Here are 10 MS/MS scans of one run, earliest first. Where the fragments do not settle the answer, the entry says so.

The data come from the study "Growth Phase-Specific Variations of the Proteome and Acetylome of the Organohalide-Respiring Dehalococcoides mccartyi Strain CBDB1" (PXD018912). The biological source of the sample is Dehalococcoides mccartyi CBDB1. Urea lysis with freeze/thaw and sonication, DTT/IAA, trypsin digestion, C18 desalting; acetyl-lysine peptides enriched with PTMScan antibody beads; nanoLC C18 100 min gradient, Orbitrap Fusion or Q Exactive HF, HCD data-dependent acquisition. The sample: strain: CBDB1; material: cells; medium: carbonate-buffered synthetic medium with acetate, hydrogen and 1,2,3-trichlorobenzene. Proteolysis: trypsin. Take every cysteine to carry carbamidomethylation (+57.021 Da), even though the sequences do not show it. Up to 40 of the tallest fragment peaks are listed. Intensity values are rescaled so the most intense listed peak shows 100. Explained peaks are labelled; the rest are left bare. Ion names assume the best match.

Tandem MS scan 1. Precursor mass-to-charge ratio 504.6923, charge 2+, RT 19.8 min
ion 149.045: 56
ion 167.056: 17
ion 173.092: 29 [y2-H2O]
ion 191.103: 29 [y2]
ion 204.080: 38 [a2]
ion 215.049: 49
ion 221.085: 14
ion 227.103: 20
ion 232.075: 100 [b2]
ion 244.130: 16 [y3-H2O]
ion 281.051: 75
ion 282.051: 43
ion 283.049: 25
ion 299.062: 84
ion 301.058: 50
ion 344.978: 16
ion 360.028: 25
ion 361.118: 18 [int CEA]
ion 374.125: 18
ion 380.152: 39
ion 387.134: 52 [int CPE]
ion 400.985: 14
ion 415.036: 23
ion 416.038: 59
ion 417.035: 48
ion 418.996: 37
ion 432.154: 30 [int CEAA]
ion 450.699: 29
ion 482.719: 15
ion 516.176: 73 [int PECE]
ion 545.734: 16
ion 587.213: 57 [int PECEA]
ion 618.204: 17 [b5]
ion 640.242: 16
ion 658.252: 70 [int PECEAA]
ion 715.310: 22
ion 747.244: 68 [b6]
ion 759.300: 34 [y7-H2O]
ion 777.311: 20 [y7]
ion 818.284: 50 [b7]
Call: ACPECEAAT
Certainty: 80%
Other possibilities: other - 20%

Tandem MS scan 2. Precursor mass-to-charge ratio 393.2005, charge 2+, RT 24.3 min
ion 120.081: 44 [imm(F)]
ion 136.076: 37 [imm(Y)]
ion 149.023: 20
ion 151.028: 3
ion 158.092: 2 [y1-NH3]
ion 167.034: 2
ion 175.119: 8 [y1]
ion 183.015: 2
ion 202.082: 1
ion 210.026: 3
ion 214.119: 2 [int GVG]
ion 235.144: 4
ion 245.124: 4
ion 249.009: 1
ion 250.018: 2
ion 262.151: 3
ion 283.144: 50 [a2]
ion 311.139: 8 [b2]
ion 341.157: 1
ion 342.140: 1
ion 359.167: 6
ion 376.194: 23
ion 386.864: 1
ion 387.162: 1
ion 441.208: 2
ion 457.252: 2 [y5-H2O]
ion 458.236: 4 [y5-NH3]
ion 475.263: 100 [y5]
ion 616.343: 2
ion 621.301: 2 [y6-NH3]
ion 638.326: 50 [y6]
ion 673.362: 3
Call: FYSGVGR
Certainty: 55%
Other possibilities: other - 45%

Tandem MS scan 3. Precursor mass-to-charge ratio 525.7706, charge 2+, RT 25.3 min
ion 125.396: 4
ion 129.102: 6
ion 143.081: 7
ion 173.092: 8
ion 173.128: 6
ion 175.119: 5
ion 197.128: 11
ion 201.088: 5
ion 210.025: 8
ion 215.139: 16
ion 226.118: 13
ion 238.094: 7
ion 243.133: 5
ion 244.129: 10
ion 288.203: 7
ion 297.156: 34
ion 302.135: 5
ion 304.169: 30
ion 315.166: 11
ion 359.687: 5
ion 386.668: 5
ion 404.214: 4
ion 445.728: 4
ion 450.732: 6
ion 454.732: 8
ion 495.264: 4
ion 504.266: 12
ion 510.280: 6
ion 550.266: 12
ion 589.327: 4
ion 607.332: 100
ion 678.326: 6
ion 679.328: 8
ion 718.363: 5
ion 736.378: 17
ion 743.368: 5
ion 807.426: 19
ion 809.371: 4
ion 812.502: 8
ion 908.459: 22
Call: none found

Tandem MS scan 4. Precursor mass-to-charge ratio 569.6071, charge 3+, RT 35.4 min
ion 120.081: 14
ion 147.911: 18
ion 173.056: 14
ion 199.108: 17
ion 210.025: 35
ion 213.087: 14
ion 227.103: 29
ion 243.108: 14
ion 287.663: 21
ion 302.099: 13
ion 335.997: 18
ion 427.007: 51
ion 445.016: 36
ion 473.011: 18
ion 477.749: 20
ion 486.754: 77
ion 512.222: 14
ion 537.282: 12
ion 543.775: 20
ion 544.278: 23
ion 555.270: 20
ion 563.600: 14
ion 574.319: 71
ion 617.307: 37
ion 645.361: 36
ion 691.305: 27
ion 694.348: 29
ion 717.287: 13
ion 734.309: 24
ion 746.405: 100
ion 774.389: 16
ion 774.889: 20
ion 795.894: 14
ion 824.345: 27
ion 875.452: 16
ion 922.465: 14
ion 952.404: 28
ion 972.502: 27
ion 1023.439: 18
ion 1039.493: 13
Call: none found

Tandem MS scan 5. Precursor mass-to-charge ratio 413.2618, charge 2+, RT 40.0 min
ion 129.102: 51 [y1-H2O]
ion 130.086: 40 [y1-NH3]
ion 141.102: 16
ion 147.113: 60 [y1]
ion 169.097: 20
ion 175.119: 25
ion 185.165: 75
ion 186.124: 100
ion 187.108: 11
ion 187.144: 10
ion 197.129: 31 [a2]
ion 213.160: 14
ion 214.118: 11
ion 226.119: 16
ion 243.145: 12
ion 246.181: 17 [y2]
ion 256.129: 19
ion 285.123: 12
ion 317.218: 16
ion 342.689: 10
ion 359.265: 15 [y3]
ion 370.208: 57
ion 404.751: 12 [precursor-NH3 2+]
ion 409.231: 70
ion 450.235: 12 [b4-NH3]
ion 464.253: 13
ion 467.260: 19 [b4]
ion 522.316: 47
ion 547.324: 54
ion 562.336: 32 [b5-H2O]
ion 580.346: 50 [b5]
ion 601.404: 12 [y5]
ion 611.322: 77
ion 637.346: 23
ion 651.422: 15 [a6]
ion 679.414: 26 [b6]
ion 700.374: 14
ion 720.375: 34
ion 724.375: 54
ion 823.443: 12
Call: [-17.0265]-QINKLVK
Certainty: 65%
Other possibilities: other - 35%

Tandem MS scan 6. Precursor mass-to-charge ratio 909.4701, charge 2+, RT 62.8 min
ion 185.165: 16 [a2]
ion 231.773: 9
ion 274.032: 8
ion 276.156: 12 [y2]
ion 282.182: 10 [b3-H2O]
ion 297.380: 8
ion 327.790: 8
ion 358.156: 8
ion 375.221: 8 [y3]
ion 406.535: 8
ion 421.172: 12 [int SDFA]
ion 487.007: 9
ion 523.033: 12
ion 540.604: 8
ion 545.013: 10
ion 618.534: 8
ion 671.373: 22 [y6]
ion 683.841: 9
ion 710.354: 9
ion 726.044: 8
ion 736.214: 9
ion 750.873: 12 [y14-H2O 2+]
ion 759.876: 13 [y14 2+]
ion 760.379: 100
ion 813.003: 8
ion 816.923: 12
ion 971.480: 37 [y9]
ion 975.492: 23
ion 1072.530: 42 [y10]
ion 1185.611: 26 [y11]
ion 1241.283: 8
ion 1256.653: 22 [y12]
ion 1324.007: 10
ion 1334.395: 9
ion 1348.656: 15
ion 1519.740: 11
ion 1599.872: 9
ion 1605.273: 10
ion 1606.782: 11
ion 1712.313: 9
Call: IVSDFALTGDQPQAVEK
Certainty: 99%
Modifications: none; Molecular formula: C80H128N20O28; Matched intensity: 39%; From protein: UvrABC system protein B (uvrB, Q3ZZK7); Taxon: Dehalococcoides mccartyi

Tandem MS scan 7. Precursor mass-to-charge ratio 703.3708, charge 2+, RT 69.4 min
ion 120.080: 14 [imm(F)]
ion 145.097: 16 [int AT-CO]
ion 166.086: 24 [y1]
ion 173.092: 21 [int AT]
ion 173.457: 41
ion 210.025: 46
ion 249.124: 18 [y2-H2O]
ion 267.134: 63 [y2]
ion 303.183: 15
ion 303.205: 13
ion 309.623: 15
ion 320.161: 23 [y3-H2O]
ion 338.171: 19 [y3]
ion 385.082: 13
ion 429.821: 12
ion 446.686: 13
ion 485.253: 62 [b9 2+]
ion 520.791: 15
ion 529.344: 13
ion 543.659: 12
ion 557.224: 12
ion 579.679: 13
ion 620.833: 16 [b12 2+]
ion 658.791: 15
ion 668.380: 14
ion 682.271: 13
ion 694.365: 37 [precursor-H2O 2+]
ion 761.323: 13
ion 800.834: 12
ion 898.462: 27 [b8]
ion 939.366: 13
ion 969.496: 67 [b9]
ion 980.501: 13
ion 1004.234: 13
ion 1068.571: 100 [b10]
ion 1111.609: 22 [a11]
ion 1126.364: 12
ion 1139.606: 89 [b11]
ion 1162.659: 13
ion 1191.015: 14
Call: LEEGDRVVAVATF
Certainty: 85%
Other possibilities: other - 15%
Modifications: none; Molecular formula: C62H100N16O21; Matched intensity: 62%; From protein: DNA gyrase subunit A (gyrA, A0A916KNN1); Taxon: Dehalococcoides mccartyi

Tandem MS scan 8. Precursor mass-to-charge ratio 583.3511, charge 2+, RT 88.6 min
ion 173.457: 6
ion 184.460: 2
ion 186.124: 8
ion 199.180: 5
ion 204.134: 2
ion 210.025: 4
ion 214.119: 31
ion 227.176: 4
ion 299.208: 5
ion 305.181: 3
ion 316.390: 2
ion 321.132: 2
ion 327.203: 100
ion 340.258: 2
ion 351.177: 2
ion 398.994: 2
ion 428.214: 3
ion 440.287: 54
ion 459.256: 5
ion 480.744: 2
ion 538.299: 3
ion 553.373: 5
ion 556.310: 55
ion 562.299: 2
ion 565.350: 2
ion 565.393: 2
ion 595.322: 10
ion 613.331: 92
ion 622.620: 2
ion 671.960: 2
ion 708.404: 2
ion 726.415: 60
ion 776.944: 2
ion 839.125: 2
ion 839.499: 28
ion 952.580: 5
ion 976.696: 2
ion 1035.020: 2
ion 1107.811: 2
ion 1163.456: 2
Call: no confident match

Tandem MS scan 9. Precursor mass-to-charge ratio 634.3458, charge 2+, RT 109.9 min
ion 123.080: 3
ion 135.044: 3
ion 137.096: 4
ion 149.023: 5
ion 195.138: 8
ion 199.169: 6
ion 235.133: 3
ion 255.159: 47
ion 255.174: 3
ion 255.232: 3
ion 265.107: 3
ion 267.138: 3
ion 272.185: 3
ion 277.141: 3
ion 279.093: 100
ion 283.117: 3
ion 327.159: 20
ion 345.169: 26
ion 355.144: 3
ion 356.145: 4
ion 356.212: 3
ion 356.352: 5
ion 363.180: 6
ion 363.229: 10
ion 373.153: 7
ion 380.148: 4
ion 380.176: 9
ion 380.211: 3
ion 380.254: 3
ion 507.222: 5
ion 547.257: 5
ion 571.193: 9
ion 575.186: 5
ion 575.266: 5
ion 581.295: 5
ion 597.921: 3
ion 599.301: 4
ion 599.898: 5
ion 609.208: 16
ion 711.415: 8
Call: unassigned

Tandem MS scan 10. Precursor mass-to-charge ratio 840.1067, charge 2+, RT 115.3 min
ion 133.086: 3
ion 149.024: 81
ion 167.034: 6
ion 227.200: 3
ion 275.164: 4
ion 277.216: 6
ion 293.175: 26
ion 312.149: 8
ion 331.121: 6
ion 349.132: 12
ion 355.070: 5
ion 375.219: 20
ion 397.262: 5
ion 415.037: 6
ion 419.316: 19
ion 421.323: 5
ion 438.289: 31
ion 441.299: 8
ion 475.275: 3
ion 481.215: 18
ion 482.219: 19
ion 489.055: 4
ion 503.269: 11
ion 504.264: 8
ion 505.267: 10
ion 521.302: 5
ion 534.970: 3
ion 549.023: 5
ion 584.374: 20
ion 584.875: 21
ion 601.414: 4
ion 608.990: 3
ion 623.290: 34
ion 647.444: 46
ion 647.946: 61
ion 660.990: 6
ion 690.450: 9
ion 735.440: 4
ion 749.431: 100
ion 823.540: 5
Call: not identified